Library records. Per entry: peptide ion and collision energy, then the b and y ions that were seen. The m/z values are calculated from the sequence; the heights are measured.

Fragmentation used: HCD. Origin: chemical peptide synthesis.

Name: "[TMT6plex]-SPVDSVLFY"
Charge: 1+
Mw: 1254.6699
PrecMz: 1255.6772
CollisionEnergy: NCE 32
mass_to_charge: [317.202, 329.150, 414.255, 513.323, 628.350, 715.382, 814.451, 927.535, 939.482, 1074.603]
rel: [31, 1, 1, 14, 100, 63, 72, 68, 3, 24]
ann: ["b1", "y2", "b2", "b3", "b4", "b5", "b6", "b7", "y8", "b8"]

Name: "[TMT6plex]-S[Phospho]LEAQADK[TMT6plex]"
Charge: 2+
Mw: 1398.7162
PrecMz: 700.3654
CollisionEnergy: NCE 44
mass_to_charge: [376.276, 397.169, 491.303, 562.340, 639.295, 690.398, 710.332, 761.435, 890.478, 1003.562]
rel: [100, 15, 17, 21, 4, 8, 1, 12, 4, 3]
ann: ["y1", "b1", "y2", "y3", "b3", "y4", "b4", "y5", "y6", "y7"]

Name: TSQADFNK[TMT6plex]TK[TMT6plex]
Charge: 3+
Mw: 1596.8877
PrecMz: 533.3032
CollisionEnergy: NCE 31
mass_to_charge: [189.087, 317.146, 376.276, 388.183, 417.794, 474.816, 477.323, 503.210, 548.350, 605.863, 641.382, 705.411, 748.927]
rel: [9, 4, 8, 4, 14, 29, 16, 2, 42, 64, 100, 34, 6]
ann: ["b2", "b3", "y1", "b4", "y3^2", "y4^2", "y2", "b5", "y5^2", "y6^2", "y7^2", "y8^2", "y9^2"]

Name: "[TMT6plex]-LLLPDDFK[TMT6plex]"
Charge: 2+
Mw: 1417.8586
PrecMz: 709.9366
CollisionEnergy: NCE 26
mass_to_charge: [343.254, 376.276, 425.729, 456.338, 482.271, 523.344, 569.422, 638.371, 753.398, 781.502, 850.451, 896.529, 963.535, 1043.597, 1076.619]
rel: [39, 9, 3, 53, 1, 48, 100, 27, 4, 19, 99, 29, 22, 2, 20]
ann: ["b1", "y1", "y5^2", "b2", "y6^2", "y2", "b3", "y3", "y4", "b5", "y5", "b6", "y6", "b7", "y7"]